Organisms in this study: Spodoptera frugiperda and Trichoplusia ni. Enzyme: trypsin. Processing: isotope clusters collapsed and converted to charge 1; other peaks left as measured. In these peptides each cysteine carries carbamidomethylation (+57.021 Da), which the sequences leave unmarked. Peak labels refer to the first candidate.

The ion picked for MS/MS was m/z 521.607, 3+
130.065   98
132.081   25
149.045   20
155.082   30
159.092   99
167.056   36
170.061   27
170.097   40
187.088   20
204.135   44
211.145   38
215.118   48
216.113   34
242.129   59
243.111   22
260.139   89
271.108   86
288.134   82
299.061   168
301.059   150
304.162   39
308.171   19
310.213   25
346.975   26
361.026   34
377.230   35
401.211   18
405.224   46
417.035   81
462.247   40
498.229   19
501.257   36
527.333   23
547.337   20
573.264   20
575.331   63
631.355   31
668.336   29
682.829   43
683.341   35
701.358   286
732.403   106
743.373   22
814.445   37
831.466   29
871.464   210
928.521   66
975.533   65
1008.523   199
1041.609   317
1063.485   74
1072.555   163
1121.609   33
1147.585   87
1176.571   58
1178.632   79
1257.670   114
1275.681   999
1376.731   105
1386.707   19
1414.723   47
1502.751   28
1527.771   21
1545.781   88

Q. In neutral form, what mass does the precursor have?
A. (m/z − 1.00728) × 3 = 1561.799 Da.

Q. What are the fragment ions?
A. 204.135 y(2) +GK, 701.358 y(6), 814.445 y(7) +L, 871.464 y(8) +G, 1008.523 y(9) +H, 1121.609 y(10) +L, 1178.632 y(11) +G, 1275.681 y(12) +P, 1376.731 y(13) +T, 288.134 b(2) +WT, 1257.670 y(12)-H2O, 260.139 a(2), 155.082 PG internal, 211.145 LP internal, 308.171 GLH internal, 405.224 PGLH internal, 462.247 PGLHG internal, 498.229 PERN[+0.9840] internal, 575.331 PGLHGL internal, 159.092 immonium W

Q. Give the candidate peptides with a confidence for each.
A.
- WTPGLHGLPERN[+0.9840]GK 95%

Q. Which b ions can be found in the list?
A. b2.

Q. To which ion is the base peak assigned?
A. That peak, m/z 1275.681, is y(12): the last 12 residues (PGLHGLPERNGK), charge 1+.

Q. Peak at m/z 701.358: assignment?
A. The m/z 701.358 peak is y(6), meaning the last 6 residues (PERNGK), charge 1+.